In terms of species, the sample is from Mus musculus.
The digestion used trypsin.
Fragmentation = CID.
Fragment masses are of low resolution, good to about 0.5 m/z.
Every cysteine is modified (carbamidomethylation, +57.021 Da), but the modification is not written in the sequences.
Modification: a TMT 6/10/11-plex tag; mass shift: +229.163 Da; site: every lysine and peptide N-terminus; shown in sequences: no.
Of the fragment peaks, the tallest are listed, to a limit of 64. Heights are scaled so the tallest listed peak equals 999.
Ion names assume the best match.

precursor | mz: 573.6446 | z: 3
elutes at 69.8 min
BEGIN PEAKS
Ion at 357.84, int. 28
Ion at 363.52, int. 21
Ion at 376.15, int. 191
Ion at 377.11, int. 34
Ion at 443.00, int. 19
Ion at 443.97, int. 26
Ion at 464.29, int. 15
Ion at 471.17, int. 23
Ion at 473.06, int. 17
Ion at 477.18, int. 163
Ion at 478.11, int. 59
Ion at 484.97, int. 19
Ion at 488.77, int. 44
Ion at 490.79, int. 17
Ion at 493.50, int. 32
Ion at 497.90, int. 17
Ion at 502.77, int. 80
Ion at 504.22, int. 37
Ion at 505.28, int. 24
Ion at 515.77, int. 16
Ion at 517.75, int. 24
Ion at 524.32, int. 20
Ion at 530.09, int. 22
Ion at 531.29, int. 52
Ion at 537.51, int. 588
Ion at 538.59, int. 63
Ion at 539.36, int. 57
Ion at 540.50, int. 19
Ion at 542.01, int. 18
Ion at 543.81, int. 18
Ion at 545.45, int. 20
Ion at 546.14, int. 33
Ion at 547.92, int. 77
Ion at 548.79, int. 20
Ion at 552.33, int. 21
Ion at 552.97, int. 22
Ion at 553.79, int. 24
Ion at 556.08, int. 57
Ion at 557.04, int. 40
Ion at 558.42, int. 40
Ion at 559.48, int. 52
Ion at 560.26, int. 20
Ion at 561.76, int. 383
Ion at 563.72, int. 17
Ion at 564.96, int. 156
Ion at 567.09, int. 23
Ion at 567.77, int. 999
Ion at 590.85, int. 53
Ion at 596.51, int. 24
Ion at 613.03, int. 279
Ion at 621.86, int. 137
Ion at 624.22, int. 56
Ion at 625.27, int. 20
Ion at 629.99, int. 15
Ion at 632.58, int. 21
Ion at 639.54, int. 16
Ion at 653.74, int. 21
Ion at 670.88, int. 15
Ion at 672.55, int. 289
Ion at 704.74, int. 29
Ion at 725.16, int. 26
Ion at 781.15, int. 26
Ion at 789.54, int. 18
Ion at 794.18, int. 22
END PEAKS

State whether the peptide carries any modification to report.
None to report.

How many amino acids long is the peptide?
The peptide is 11 residues long.

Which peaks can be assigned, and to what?
- y1, 376.15
- y1 M+1, 377.11
- y2, 477.18
- y2 M+1, 478.11
- precursor-18^3, 567.77
- b9-18^2, 613.03
- b9^2, 621.86
- y3, 624.22
- y3 M+1, 625.27
- b10^2, 672.55

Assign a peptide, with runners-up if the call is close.
IAAFDSCTFTK - firm, 99%

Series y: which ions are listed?
y1, y2 and y3.